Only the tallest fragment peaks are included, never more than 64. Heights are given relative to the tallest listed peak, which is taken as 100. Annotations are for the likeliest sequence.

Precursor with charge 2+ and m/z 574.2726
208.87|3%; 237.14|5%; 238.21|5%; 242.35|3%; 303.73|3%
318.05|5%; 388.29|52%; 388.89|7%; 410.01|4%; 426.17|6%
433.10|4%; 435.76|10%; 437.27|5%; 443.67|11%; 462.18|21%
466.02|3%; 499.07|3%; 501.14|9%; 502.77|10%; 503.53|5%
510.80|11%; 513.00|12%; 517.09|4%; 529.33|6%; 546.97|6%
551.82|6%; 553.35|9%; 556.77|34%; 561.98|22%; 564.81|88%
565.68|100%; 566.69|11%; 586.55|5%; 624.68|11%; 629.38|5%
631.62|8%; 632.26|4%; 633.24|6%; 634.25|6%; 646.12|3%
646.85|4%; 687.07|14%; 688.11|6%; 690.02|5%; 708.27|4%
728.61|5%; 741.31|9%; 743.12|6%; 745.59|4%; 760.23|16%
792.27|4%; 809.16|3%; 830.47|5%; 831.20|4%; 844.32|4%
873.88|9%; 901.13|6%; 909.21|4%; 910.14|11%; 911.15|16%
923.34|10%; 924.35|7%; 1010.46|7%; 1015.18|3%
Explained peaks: 565.68 p-H2O++ | 388.29 y3 or b3 | 462.18 y7++ | 760.23 b6 or y6 | 923.34 y7 | 501.14 b8++ | 1010.46 y8 | 924.35 y7 13C | 632.26 b5 | 517.09 b4
First choice: HSYEDQIQK
Probability correct: 99%
Mods: none; Formula: C49H74N14O18; Calculated mass: 1146.5306 Da; Bond coverage: 5 of 8; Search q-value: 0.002; Protein match: Histidine decarboxylase (KP509_19G035700, A0A8T2SJ70); Location: 479-487; Precursor neutral mass: 1146.531 Da

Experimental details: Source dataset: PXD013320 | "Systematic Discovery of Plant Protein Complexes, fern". Species of origin: Ceratopteris richardii. Frozen fronds powdered, extracted in Tris/NaCl/NP40 buffer, fractionated by SEC (BioSep SEC-s4000), SP3 bead digestion with trypsin, C18 desalting, Orbitrap Fusion data-dependent CID, 75 min gradient. The sample: run type: fraction series; material: frond extract; extract: native extract, size exclusion chromatography. Enzyme used for proteolysis: trypsin. Instrument = Orbitrap Fusion. Fragment tolerance: 0.5 m/z.